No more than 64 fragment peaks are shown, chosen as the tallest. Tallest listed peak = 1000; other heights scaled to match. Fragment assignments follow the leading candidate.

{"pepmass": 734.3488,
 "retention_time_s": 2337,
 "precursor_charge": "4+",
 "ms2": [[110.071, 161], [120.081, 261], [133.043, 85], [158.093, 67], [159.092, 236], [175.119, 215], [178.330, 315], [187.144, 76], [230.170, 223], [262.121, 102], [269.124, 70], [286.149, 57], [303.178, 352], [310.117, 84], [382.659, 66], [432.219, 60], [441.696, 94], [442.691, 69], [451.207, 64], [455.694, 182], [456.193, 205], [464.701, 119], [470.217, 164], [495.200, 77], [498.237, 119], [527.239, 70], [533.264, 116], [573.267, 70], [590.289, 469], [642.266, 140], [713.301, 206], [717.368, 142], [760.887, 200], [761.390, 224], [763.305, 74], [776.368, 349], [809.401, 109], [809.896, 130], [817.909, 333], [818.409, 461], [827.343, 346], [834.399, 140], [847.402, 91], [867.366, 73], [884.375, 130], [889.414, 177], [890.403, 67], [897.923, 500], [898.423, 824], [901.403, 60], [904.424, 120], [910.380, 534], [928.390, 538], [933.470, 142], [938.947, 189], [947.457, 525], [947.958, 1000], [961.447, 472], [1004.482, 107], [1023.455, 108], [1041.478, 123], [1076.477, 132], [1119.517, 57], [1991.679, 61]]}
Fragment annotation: 175.12 -> y1 | 303.18 -> y2 | 432.22 -> y3 | 533.26 -> y4 | 590.29 -> y5 | 776.37 -> y6 | 847.40 -> y7 | 904.42 -> y8 | 961.45 -> y9 | 1076.48 -> y10 | 717.37 -> y11++ | 760.89 -> y12++ | 817.91 -> y13++ | 897.92 -> y14++ | 947.46 -> y15++ | 262.12 -> b2 | 470.22 -> b4 | 527.24 -> b5 | 642.27 -> b6 | 713.30 -> b7 | 827.34 -> b8 | 928.39 -> b9 | 464.70 -> b9++ | 1041.48 -> b10 | 158.09 -> y1-NH3 | 286.15 -> y2-NH3 | 573.27 -> y5-NH3 | 809.40 -> y13-NH3++ | 889.41 -> y14-NH3++ | 938.95 -> y15-NH3++ | 910.38 -> b9-H2O | 455.69 -> b9-H2O++ | 1023.46 -> b10-H2O | 310.12 -> int(HGD) | 110.07 -> imm. H | 120.08 -> imm. F | 133.04 -> imm. C(cam) | 159.09 -> imm. W | 230.17 -> intact tag | 456.19 -> b9-H2O++ M+1 | 761.39 -> y12++ M+1 | 809.90 -> y13-NH3++ M+1 | 818.41 -> y13++ M+1 | 898.42 -> y14++ M+1 | 947.96 -> y15++ M+1
Peptide call: FNAHGDANTIVC(cam)NSK(tmt)DGGAWGTEQR
How sure: 0.99
Close rivals: none
Modifications: carbamidomethylation on C12 and a TMT 6/10/11-plex tag on K15
Elemental formula: C120[13C]4H189N38[15N]O42S
Calculated mass: 2933.3678 Da
Error: -0.6 ppm
Backbone bonds with an ion: 22 of 24
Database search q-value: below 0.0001
Stretches of unproven order: F1-N2, A3-H4

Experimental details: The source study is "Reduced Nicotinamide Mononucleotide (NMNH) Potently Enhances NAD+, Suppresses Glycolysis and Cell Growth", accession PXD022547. Species: Homo sapiens. The peptides result from digestion with trypsin. Which instrument and fragmentation? Orbitrap Fusion Lumos and HCD.